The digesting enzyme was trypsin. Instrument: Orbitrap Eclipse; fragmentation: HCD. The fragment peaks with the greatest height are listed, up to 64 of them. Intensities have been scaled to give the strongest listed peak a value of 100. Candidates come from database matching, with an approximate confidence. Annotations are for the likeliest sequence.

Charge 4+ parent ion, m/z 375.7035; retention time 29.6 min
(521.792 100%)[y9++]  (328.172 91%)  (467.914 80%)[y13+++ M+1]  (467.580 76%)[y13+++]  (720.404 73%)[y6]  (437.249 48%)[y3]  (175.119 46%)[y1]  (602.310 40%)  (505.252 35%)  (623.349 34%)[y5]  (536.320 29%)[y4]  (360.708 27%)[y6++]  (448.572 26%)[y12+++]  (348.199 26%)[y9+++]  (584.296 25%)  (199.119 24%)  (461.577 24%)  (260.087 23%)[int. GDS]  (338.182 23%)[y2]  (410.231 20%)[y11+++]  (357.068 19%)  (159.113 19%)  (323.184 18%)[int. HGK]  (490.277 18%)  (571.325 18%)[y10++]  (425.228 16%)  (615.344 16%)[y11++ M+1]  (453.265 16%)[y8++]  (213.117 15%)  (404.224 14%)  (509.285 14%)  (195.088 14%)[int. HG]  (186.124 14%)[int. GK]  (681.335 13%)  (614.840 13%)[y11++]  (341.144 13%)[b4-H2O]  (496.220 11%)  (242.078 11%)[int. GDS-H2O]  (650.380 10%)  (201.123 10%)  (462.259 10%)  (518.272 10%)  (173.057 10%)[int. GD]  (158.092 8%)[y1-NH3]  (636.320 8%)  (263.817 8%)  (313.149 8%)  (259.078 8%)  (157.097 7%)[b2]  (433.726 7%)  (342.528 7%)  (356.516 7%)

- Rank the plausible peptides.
  VGDSVHGKPSVVYR - very strong, 99%